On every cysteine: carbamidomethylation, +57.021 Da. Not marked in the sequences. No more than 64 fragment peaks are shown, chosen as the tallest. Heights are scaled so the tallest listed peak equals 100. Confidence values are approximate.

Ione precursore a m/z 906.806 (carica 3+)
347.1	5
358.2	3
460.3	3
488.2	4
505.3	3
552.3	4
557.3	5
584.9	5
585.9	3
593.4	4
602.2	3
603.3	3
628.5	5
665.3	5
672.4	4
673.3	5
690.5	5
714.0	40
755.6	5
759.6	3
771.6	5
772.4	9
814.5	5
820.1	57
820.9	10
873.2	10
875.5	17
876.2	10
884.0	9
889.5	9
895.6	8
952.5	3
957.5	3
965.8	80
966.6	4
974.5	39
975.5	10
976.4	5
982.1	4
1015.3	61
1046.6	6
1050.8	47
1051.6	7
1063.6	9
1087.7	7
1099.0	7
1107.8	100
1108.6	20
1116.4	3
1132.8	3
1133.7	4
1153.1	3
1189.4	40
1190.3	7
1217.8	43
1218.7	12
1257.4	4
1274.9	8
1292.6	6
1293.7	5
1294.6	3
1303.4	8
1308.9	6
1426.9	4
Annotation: 505.3 b5, 593.4 y4, 602.2 b6-NH3, 673.3 b7-NH3, 690.5 b7, 714.0 y12(2+), 772.4 b8-NH3, 820.1 y14(2+), 873.2 b16(2+), 875.5 y15-NH3(2+) or y15-H2O(2+), 884.0 y15(2+), 952.5 b9, 965.8 y16(2+), 974.5 y8, 975.5 y8 13C, 1015.3 y17(2+), 1050.8 y18(2+), 1063.6 b20(2+), 1087.7 y9, 1107.8 y19(2+), 1189.4 y20(2+), 1217.8 y21(2+), 1274.9 y22(2+), 1292.6 b12, 1293.7 b12 13C, 1303.4 y23(2+), 1426.9 y12
Possible identities:
  LGNGYNAVYQPDPNKLPNAVFWLK	very high
Modified residues: none | Molecular formula: C128H188N32O34 | Theoretical neutral mass: 2717.3966 Da | Stretches of unproven order: P11-D12, P13-K15, P17-V20, F21-K24

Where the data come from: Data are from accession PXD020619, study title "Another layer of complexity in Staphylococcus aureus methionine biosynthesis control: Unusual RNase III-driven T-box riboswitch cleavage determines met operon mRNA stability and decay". The analysed material came from Staphylococcus aureus subsp. aureus str. Newman. Experimental condition: strain: Newman; material: cells; medium: chemically defined medium without methionine; treatment: methionine addition after methionine deprivation; dose: 10 mM methionine. The digesting enzyme was trypsin. The fragment scans are low resolution (about ±0.5 m/z).